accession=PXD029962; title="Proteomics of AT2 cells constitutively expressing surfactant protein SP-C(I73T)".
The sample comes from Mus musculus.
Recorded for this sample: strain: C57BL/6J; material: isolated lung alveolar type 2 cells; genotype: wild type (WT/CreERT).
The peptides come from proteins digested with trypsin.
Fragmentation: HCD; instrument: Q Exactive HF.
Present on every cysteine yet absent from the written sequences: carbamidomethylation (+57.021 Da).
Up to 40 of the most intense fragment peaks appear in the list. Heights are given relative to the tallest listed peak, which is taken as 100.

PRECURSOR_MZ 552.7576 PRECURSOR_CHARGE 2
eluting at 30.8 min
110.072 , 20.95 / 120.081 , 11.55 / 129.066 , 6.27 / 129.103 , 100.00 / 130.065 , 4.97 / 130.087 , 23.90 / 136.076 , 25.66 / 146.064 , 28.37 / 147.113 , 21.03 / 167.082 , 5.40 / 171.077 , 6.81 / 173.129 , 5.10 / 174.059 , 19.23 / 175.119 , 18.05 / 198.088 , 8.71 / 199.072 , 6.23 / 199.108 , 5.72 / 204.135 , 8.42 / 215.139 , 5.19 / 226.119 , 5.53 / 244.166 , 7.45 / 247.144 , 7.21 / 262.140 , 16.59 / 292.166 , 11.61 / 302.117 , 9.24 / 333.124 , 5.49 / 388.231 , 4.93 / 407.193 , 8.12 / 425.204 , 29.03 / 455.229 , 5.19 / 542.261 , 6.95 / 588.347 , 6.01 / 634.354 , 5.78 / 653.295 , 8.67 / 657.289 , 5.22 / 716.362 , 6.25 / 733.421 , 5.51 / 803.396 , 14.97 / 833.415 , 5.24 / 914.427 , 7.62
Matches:
#1 [+42.0106]-MQSYKYDK (0.99)
Elemental formula: C49H73N11O16S; Cleavages seen: 6 of 7; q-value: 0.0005; Protein match: Phospholipid phosphatase 3 (Plpp3, Q99JY8); Protein positions: 1-8; Protein's organism: Mus musculus; Precursor neutral mass: 1103.501 Da
Ion assignments:
129.103  y1-H2O+
130.087  y1-NH3+
136.076  immonium Y
146.064  a1+
147.113  y1+
174.059  b1+
262.140  y2+
292.166  YK internal
302.117  b2+
407.193  y3-H2O+
425.204  y3+
455.229  YKY internal
542.261  SYKY internal
716.362  y5+
803.396  y6+
914.427  y7-NH3+